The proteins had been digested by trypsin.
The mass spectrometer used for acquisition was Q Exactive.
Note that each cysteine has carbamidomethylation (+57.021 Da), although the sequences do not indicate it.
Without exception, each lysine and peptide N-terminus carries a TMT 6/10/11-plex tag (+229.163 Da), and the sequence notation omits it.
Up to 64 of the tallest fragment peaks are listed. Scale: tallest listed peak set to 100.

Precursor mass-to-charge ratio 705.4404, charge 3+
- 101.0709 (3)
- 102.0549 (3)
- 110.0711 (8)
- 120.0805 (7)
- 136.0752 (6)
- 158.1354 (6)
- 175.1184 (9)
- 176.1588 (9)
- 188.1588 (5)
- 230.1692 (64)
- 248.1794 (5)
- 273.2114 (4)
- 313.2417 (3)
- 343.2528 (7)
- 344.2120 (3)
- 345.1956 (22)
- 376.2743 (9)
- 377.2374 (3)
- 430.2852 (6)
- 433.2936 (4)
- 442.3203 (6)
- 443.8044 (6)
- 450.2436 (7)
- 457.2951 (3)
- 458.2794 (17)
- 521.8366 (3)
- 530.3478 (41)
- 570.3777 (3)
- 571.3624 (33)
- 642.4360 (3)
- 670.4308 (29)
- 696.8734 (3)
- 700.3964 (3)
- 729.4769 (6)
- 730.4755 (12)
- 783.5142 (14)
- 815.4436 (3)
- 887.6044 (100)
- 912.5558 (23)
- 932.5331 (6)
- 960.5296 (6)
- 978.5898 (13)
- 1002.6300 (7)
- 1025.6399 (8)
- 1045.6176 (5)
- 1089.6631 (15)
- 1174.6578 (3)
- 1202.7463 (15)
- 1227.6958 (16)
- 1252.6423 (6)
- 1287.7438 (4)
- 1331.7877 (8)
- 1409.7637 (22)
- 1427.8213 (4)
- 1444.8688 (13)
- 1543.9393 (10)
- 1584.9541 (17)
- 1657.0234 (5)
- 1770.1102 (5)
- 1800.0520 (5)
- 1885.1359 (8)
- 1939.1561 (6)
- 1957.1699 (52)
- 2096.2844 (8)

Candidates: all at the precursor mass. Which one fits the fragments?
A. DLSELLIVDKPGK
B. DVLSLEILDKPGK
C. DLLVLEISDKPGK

Best fit: C

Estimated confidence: firm
Fragment ions: {"887.60": "y4", "230.17": "cleaved tag", "530.35": "y3", "571.36": "b3", "670.43": "b4", "912.56": "b6", "345.20": "b1", "458.28": "b2", "1584.95": "b10", "1227.70": "b9", "1202.75": "y7", "1089.66": "y6", "783.51": "b5", "1444.87": "y9", "1543.94": "y10", "376.27": "y1", "1025.64": "b7", "1331.79": "y8", "1002.63": "y5", "430.29": "a2", "1770.11": "y12", "1657.02": "y11", "433.29": "y2", "102.05": "E immonium", "642.44": "a4"}